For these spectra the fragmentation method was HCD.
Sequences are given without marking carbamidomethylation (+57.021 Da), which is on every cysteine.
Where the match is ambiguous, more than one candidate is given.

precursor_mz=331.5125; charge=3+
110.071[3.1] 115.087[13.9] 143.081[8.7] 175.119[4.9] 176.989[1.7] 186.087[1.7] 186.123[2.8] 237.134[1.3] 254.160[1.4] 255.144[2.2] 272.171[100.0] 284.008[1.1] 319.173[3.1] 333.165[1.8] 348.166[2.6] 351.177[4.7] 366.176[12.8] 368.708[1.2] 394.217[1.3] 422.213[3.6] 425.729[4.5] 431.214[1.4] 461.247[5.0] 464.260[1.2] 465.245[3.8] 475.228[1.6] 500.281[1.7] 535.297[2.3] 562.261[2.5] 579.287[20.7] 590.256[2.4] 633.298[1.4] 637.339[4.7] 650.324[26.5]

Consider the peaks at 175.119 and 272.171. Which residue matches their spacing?
Taking the difference yields 97.052, in agreement with proline (P), residue mass 97.053.

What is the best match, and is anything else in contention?
  AANVHIDPR [secure, 99%]

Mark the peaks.
y(1): 175.119
y(2): 272.171
y(4): 500.281
y(5): 637.339
y(5)^2: 319.173
y(6)^2: 368.708
y(7)^2: 425.729
y(8)^2: 461.247
b(2): 143.081
y(2)-H2O: 254.160
y(2)-NH3: 255.144
a(2): 115.087
internal AN: 186.087
internal VH: 237.134
internal NVH: 351.177
internal HID: 366.176
internal ANVH: 422.213
internal NVHI: 464.260
internal VHID: 465.245
Imm-H: 110.071

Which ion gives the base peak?
That peak, m/z 272.171, is y(2): the last 2 residues (PR), charge 1+.

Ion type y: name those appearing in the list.
y1, y2, y4, y5, y6, y7 and y8.